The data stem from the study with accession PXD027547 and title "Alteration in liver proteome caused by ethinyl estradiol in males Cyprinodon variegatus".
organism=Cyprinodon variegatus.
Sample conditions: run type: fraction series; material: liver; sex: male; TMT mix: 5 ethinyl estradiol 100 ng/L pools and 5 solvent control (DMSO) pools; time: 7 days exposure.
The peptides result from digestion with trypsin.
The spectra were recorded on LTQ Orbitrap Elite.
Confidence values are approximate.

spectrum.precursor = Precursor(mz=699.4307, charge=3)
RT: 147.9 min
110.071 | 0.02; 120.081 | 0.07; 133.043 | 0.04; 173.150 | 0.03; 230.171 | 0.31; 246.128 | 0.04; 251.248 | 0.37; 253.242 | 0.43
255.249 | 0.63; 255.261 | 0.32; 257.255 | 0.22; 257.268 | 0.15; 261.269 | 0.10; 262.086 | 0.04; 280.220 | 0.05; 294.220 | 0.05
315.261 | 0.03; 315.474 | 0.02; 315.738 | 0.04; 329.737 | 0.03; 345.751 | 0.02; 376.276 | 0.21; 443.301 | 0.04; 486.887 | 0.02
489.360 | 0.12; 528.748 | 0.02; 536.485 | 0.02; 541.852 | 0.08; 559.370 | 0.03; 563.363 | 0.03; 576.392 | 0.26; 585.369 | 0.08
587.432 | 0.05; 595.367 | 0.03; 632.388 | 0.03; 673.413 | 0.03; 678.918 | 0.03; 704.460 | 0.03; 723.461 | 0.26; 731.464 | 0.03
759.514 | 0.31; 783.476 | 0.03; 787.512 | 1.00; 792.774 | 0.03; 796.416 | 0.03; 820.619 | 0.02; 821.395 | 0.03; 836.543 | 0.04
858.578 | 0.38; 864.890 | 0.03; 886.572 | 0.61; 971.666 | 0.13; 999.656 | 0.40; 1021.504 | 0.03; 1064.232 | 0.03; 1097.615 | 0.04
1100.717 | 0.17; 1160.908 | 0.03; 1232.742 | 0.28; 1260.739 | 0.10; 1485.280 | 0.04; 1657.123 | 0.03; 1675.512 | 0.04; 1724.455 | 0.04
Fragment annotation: 120.081 [immonium F]; 133.043 [immonium C(cam)]; 230.171 [whole tag]; 262.086 [internal TC(+57.02)]; 294.220 [b(1)++]; 329.737 [b(2)++]; 376.276 [y(1)]; 489.360 [y(2)]; 541.852 [b(6)-H2O++]; 559.370 [y(3)-NH3]; 576.392 [y(3)]; 587.432 [b(1)]; 723.461 [y(4)]; 759.514 [a(3)]; 787.512 [b(3)]; 836.543 [y(5)]; 858.578 [a(4)]; 886.572 [b(4)]; 971.666 [a(5)]; 999.656 [b(5)]; 1097.615 [y(7)]; 1100.717 [b(6)]; 1232.742 [a(7)]; 1260.739 [b(7)]
Top hit: (+229.16)-K(+229.16)AEVITC(+57.02)LFSLK(+229.16)
Estimated probability: 0.99
Modified residues: a TMT 6/10/11-plex tag on the N-terminus, a TMT 6/10/11-plex tag on K1, carbamidomethylation on C7 and a TMT 6/10/11-plex tag on K12
Chemical formula: C88[13C]12H169N18[15N]3O24S
Theoretical neutral mass: 2095.2684 Da
Precursor error: +0.9 ppm
Intensity explained: 60%
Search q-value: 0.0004
Source protein: Phenylalanine-4-hydroxylase (A0A3Q2D4E9)
Position in protein: 56-67
Protein's organism: Cyprinodon variegatus
Observed mass: 2095.270 Da